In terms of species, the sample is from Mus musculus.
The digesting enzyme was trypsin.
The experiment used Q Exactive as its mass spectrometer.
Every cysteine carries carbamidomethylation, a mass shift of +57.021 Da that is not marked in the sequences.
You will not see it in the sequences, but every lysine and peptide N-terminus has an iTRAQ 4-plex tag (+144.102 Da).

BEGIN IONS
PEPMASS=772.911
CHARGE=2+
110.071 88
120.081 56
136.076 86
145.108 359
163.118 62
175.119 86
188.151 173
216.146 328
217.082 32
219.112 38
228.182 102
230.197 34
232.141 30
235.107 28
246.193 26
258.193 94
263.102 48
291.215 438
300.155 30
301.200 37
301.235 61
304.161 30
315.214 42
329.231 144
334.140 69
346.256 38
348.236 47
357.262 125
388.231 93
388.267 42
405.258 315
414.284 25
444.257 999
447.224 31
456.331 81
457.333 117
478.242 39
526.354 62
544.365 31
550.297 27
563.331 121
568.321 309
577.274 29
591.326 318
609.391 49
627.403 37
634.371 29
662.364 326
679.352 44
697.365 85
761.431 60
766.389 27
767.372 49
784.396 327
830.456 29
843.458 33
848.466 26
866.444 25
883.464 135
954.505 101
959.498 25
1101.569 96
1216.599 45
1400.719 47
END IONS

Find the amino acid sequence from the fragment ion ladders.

From precursor m/z 772.911 and charge 2+, the neutral mass comes to 1543.807 Da.

Series: y; read from: C-terminus; start: water plus a proton (19.018):
y1 291.215: +272.197 = K(+144.10)
y2 405.258: +114.043 = N
y3 568.321: +163.063 = Y
y4 697.365: +129.044 = E
y5 784.396: +87.031 = S
y6 883.464: +99.068 = V
y7 954.505: +71.041 = A
y8 1101.569: +147.064 = F
y9 1216.599: +115.030 = D
Difference between MH+ and the last y ion: 328.22 = perhaps A + L/I, after taking off the terminal +144.10 (order unknown)

b ladder, read from the N-terminal end, beginning with a proton (1.007):
b1 216.146: +215.139 = A with the terminal +144.10
b2 329.231: +113.085 = L/I
b3 444.257: +115.026 = D
b4 591.326: +147.069 = F
b5 662.364: +71.038 = A
b6 761.431: +99.067 = V
b7 848.466: +87.035 = S

The sequence assigned to this spectrum is ALDFAVSEYNK, and its computed mass is 1543.813 Da. The ladders do not distinguish L from I.

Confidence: 0.99
Identified fragments:
  291.22 y1
  405.26 y2
  568.32 y3
  697.37 y4
  784.40 y5
  883.46 y6
  954.51 y7
  1101.57 y8
  1216.60 y9
  216.15 b1
  329.23 b2
  444.26 b3
  591.33 b4
  662.36 b5
  761.43 b6
  848.47 b7
  388.23 y2-17
  679.35 y4-18
  766.39 y5-18
  767.37 y5-17
  866.44 y6-17
  830.46 b7-18
  959.50 b8-18
  188.15 a1
  301.24 a2
  563.33 a4
  634.37 a5
  217.08 internal-SE
  219.11 internal-FA
  235.11 internal-DF-28
  263.10 internal-DF
  334.14 internal-DFA
  447.22 internal-LDFA
  120.08 immonium F
  136.08 immonium Y
  145.11 intact tag